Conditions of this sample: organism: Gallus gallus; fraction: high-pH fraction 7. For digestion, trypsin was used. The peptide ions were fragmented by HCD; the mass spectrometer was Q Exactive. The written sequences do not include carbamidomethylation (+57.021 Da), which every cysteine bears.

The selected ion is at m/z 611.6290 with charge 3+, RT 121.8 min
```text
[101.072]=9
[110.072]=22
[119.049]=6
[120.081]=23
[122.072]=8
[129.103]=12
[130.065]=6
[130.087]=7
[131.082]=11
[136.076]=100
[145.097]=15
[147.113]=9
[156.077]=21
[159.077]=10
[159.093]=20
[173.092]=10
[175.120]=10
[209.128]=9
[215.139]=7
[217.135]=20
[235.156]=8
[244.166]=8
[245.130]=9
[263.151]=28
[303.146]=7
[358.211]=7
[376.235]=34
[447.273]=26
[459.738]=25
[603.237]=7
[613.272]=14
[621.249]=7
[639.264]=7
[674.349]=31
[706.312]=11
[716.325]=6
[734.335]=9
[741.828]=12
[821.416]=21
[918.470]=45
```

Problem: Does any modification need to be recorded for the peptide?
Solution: No modifications to list.

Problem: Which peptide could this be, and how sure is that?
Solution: TASDYTLYPFSTQNPK (confidence 0.95)

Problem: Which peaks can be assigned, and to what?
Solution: 101.07 = immonium Q, 120.08 = immonium F, 129.10 = y1-H2O, 130.09 = y1-NH3, 131.08 = internal AS-CO, 136.08 = immonium Y, 145.10 = a2, 147.11 = y1, 159.08 = internal AS, 173.09 = b2, 215.14 = internal TL, 217.14 = internal PF-CO, 244.17 = y2, 245.13 = internal PF, 358.21 = y3, 459.74 = y8²⁺, 621.25 = b6-H2O, 639.26 = b6, 674.35 = y6, 734.34 = b7-H2O, 821.42 = y7, 918.47 = y8